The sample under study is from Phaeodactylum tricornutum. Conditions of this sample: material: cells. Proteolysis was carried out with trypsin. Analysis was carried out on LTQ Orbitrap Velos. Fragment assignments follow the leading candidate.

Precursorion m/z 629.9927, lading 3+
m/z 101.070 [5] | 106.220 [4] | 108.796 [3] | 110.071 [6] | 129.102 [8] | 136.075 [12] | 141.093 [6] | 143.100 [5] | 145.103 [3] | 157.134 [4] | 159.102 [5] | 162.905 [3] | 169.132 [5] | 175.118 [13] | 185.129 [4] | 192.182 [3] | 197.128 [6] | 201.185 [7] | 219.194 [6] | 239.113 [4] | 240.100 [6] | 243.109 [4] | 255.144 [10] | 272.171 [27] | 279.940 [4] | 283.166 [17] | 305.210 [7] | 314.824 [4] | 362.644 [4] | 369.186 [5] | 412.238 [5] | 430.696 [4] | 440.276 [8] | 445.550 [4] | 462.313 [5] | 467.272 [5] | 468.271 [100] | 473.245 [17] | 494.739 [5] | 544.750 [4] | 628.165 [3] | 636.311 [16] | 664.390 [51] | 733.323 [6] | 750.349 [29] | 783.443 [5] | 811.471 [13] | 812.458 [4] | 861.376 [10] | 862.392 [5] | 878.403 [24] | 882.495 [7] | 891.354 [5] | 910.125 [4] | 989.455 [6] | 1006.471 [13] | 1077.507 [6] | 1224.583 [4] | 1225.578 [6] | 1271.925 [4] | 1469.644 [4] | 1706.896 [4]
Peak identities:
  175.118 y1 +R
  272.171 y2 +P
  473.245 y4 +SN
  636.311 y5 +Y
  750.349 y6 +N
  878.403 y7 +Q
  1006.471 y8 +Q
  1077.507 y9 +A
  1224.583 y10 +F
  468.271 b1 +(itraq8)-Y
  664.390 b3 +PV
  811.471 b4 +F
  882.495 b5 +A
  255.144 y2-NH3
  369.186 y3-NH3
  733.323 y6-NH3
  861.376 y7-NH3
  430.696 y7-H2O 2+
  989.455 y8-NH3
  494.739 y8-H2O 2+
  440.276 a1
  169.132 internal PV-CO
  197.128 internal PV
  243.109 internal QN
  101.070 imm Q
  136.075 imm Y
  305.210 tag ion
  1225.578 y10 M+1
Candidate: (itraq8)-YPVFAQQNYSNPR, probability 99%
Modified residues: an iTRAQ 8-plex tag on the N-terminus | Molecular formula: C79[13C]7H126N23[15N]O24 | Calculated monoisotopic mass: 1886.9582 Da | Mass error: -1.0 ppm | Bonds covered: 10 of 12 | From protein: Cytochrome f (petA, A0T0C9) | Species: Phaeodactylum tricornutum | Observed mass: 1886.956 Da | Order not shown by the fragments: P2-V3, S10-N11